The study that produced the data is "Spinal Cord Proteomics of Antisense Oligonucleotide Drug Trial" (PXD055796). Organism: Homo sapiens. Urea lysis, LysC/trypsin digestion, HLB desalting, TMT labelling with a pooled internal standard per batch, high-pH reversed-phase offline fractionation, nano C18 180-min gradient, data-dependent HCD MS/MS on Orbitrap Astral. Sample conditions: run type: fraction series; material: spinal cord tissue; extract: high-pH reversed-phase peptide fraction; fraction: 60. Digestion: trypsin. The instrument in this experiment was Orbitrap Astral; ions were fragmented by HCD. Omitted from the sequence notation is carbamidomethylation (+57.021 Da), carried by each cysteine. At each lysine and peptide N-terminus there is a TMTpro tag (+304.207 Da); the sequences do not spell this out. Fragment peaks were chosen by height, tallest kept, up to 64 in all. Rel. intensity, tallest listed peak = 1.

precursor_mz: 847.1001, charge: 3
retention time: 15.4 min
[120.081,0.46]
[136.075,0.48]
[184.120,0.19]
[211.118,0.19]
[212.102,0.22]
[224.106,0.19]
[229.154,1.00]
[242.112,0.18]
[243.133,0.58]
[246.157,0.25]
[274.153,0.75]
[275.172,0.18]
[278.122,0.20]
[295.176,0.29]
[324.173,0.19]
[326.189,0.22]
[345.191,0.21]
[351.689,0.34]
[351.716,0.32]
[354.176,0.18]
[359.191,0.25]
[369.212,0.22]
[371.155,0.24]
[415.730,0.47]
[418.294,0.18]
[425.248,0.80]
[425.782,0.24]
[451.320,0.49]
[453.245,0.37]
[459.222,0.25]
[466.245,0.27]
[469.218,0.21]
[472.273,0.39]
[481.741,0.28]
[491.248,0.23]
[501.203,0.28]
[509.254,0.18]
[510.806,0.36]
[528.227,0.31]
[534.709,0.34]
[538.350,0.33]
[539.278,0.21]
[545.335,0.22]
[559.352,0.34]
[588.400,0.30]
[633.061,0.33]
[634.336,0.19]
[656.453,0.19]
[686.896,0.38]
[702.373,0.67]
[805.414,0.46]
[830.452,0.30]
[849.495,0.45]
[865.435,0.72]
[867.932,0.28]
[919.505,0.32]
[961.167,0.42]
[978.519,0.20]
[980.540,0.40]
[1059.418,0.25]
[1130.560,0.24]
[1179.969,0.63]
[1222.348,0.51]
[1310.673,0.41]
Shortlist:
- GPNEYIQEIEFENLSPGSVI - uncertain
Precursor neutral mass: 2538.278 Da
Assignments: b5 = 865.435; b4 = 702.373; imm(Y) = 136.075; imm(F) = 120.081; y5 = 472.273; a3 = 545.335; b6 = 978.519